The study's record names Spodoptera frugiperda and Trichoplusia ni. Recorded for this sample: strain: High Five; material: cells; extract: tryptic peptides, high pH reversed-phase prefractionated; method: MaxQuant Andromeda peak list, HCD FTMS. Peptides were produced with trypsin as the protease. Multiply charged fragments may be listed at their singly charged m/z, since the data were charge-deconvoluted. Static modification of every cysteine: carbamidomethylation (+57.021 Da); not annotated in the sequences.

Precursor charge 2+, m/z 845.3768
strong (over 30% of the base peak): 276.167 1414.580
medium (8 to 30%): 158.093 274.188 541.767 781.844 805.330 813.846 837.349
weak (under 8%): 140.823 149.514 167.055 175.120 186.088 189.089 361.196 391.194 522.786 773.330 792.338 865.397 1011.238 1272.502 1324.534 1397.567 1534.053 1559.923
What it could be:
1. NAYGSDSIYGDRDTR, probable
Mods: none; Calculated mass: 1688.7390 Da; Explained intensity: 60%; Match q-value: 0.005; Protein: Zyxin (LOC113505824, A0A7E5WVZ7); Residues: 121-135; Species: Trichoplusia ni
Peaks accounted for: 175.120 (y(1) +R), 276.167 (y(2) +T), 391.194 (y(3) +D), 541.767 (y(9)^2+), 186.088 (b(2) +NA), 1414.580 (b(13)), 1397.567 (b(13)-NH3), 158.093 (a(2))